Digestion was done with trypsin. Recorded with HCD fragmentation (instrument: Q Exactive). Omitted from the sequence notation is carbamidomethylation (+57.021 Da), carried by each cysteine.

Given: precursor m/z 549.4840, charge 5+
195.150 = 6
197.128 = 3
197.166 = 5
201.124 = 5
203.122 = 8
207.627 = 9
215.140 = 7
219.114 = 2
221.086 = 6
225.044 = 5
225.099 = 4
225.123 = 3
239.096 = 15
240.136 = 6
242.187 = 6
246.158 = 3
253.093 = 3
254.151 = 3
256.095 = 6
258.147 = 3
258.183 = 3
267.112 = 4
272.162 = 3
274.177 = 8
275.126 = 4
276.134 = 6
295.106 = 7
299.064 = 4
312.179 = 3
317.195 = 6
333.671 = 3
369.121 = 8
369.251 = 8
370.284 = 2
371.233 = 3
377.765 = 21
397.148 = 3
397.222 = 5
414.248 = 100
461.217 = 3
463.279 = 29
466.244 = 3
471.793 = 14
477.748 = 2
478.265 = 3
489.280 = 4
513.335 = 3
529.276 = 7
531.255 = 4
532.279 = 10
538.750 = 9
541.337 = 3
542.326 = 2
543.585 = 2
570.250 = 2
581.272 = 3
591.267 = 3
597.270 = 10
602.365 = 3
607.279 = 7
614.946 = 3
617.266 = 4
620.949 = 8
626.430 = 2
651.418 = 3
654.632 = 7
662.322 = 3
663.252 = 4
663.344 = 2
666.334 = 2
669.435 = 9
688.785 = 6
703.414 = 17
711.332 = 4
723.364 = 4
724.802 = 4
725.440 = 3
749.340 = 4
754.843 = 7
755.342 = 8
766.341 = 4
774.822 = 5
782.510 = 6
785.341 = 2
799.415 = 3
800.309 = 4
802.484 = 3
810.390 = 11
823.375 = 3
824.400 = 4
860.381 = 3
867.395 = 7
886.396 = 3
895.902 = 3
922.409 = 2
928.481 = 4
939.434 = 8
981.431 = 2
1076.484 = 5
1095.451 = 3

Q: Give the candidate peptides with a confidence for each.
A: KLKELGITAGSHSAHHHESGHDPAAR - 99%

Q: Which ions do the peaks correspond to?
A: 197.128: internal-IT-H2O, 207.627: y4 2+, 215.140: internal-IT, 225.099: internal-SH, 240.136: internal-PAA, 242.187: b2, 246.158: y2, 253.093: internal-HD, 254.151: internal-GIT-H2O, 258.147: internal-KE, 267.112: internal-HE, 272.162: internal-GIT, 275.126: internal-HH, 317.195: y3, 333.671: y6 2+, 370.284: b3, 371.233: internal-LKE, 397.148: internal-SGHD, 397.222: y4-NH3, 414.248: y4, 461.217: y9-H2O 2+, 529.276: y5, 538.750: y10 2+, 597.270: y17 3+, 607.279: y11 2+, 620.949: y18 3+, 651.418: b6-H2O, 654.632: y19 3+, 666.334: y6, 669.435: b6, 711.332: y13 2+, 754.843: y14 2+, 755.342: y14 2+ isotope, 782.510: b7, 810.390: y8, 823.375: y15 2+, 886.396: y17-H2O 2+, 922.409: y9-NH3, 939.434: y9, 1076.484: y10

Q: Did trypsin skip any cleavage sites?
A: 2 missed, following K1 and K3.

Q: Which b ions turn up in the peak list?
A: b2, b3, b6 and b7.

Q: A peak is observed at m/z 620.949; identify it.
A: What appears at m/z 620.949 is y18 3+, namely the last 18 residues (AGSHSAHHHESGHDPAAR), charge 3+.

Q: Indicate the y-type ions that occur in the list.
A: y2, y3, y4, y5, y6, y8, y9, y10, y11, y13, y14, y15, y17, y18 and y19.